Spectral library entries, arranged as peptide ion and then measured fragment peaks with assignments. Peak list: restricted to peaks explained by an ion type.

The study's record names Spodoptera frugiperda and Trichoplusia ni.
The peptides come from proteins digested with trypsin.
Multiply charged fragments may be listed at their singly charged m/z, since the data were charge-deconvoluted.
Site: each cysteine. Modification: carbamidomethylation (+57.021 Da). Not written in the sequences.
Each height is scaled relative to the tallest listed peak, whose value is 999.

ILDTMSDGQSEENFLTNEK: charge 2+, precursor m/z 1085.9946
120.081, 98 <imm(F)>
129.102, 170 <y1-H2O>
130.086, 140 <y1-NH3>
147.113, 239 <y1>
186.088, 60 <internal GQ>
189.087, 103 <internal DT-CO>
197.128, 57 <internal LT-H2O>
199.072, 93 <internal DT-H2O>
199.181, 873 <a2>
201.123, 86 <internal LD-CO>
203.067, 50 <internal SD>
205.100, 161 <internal TM-CO>
215.085, 47 <internal TM-H2O>
215.139, 54 <internal LT>
216.098, 157 <internal QS>
217.082, 583 <internal DT>
219.080, 51 <internal MS>
226.083, 50 <internal EN-H2O>
227.175, 561 <b2>
229.118, 125 <internal LD>
233.095, 188 <internal TM>
244.093, 122 <internal EN>
258.145, 221 <y2-H2O>
276.155, 201 <y2>
312.155, 337 <internal LDT-H2O>
320.128, 73 <internal TMS>
330.112, 280 <internal DTM-H2O>
330.166, 463 <internal LDT>
342.202, 428 <b3>
345.139, 118 <internal QSE>
348.122, 163 <internal DTM>
373.174, 229 <y3-NH3>
388.146, 77 <internal SDGQ>
425.242, 222 <b4-H2O>
435.156, 90 <internal DTMS>
443.251, 309 <b4>
461.208, 177 <internal LDTM>
474.222, 88 <y4-NH3>
491.247, 999 <y4>
574.290, 48 <b5>
586.321, 55 <y5-H2O>
604.331, 557 <y5>
751.400, 321 <y6>
865.442, 341 <y7>
977.455, 54 <y8-NH3>
1123.529, 153 <y9>
1210.557, 646 <y10>
1338.622, 59 <y11>
1378.621, 55 <y12-NH3>
1395.640, 469 <y12>
1510.672, 243 <y13>
1579.685, 121 <y14-H2O>
1597.697, 403 <y14>
Posterior probability: 0.99

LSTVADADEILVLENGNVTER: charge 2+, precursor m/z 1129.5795
158.092, 24 <y1-NH3>
171.113, 29 <internal VA>
173.129, 105 <a2>
175.119, 278 <y1>
183.113, 69 <b2-H2O>
187.072, 34 <internal AD>
201.124, 113 <b2>
243.132, 30 <internal EI>
245.076, 40 <internal DE>
270.145, 106 <internal STV-H2O>
272.160, 40 <internal TVA>
284.161, 410 <b3-H2O>
286.139, 53 <internal VAD>
288.155, 47 <internal STV>
302.172, 58 <b3>
304.162, 59 <y2>
316.112, 38 <internal ADE>
358.159, 37 <internal DEI>
359.194, 83 <internal STVA>
373.137, 42 <internal ADAD>
383.230, 120 <b4-H2O>
387.186, 69 <internal TVAD>
405.209, 180 <y3>
429.197, 35 <internal ADEI>
431.139, 36 <internal DADE>
454.266, 28 <b5-H2O>
504.280, 41 <y4>
569.298, 45 <b6-H2O>
618.322, 36 <y5>
640.332, 60 <b7-H2O>
675.342, 157 <y6>
772.358, 111 <y7-NH3>
789.387, 366 <y7>
884.399, 86 <b9-H2O>
900.420, 34 <y8-H2O>
901.399, 36 <y8-NH3>
902.412, 91 <b9>
918.428, 485 <y8>
997.482, 70 <b10-H2O>
1014.489, 111 <y9-NH3>
1031.512, 999 <y9>
1226.640, 47 <y11-NH3>
1243.665, 838 <y11>
1356.749, 293 <y12>
1467.777, 23 <y13-H2O>
1485.794, 168 <y13>
1600.813, 274 <y14>
1671.857, 183 <y15>
1786.878, 209 <y16>
1857.927, 191 <y17>
Posterior probability: 0.99